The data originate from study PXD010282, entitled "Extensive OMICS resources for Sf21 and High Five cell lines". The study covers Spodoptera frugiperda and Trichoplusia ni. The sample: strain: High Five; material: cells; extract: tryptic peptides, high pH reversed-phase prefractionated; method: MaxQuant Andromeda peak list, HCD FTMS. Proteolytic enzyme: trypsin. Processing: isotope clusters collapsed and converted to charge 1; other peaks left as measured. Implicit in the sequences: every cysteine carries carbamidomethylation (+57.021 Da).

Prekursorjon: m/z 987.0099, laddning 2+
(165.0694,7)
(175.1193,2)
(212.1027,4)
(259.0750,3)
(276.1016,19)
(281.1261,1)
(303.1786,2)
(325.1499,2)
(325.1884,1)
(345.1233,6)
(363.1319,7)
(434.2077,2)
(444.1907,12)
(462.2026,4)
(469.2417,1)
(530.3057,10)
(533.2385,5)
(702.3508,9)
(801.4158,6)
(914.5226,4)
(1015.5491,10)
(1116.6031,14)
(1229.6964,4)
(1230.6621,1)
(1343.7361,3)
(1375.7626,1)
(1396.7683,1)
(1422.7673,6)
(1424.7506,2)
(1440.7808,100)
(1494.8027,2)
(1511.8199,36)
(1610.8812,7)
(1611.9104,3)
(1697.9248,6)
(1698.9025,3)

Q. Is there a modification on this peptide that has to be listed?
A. Yes, modified as follows: oxidation on M1.

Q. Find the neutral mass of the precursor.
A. Neutral mass: 1972.005 Da; formula: (m/z − 1.00728) × 2.

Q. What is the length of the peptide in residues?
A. Residues: 19.

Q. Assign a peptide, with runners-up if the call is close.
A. M(ox)QSVAPNLTTLVGDQVGAR
Confidence: 99%

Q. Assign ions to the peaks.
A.
- y14, 1440.7808
- y15, 1511.8199
- b2, 276.1016
- y11, 1116.6031
- b4-H2O, 444.1907
- y10, 1015.5491
- y5, 530.3057
- y7, 702.3508
- b3, 363.1319
- y16, 1610.8812
- y17, 1697.9248
- b3-H2O, 345.1233
- y8, 801.4158
- y14-H2O, 1422.7673
- b5, 533.2385
- y12, 1229.6964
- b4, 462.2026
- b2-CH4SO, 212.1027
- y13, 1343.7361
- b2-NH3, 259.0750
- a4, 434.2077
- y15-NH3, 1494.8027
- y3, 303.1786
- y1, 175.1193
- PNL internal, 325.1884
- b5-CH4SO, 469.2417

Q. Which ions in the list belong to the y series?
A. y1, y3, y5, y7, y8, y10, y11, y12, y13, y14, y15, y16 and y17.